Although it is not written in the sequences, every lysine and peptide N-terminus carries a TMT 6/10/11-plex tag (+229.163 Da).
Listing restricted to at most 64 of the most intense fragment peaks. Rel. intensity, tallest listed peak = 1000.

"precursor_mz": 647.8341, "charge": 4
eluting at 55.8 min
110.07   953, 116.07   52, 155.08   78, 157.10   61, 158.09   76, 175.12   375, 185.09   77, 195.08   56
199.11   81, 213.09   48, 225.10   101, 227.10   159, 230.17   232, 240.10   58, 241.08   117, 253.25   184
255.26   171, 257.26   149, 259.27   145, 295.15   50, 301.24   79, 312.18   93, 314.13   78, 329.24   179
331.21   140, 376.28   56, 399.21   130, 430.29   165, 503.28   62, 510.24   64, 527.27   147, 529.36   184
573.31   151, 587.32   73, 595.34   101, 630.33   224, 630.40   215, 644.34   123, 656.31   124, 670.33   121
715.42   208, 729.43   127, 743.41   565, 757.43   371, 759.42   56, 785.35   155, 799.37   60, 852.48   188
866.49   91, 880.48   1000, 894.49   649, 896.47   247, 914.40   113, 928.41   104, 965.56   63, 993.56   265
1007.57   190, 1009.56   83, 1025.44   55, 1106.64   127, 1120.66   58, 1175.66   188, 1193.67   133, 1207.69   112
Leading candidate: VEDGLHIISPE[Methyl]LQEEEQSHR
Confidence: 60%
Could also be: VEDGLHIISPELQE[Methyl]EEQSHR (confidence 10%); VEDGLHIISPELQEEE[Methyl]QSHR (confidence 5%); VED[Methyl]GLHIISPELQEEEQSHR (confidence 5%)
The fragments leave the site open.
Measured neutral mass: 2587.307 Da
Fragment assignments (top candidate):
175.12 y1
312.18 y2
399.21 y3
527.27 y4
656.31 y5
785.35 y6
914.40 y7
329.24 b1
573.31 b3
630.33 b4
743.41 b5
880.48 b6
993.56 b7
1106.64 b8
1193.67 b9
158.09 y1-NH3
295.15 y2-NH3
510.24 y4-NH3
1025.44 y8-NH3
1175.66 b9-H2O
301.24 a1
430.29 a2
715.42 a5
852.48 a6
965.56 a7
157.10 internal-SP-CO
185.09 internal-SP
225.10 internal-SH
110.07 immonium H
230.17 whole tag

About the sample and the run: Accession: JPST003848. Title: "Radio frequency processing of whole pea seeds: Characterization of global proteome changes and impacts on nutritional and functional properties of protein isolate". The sample was prepared from Lathyrus oleraceus subsp. oleraceus. Experimental condition: material: seed protein isolate. The protease used was trypsin. Data were collected on Q Exactive.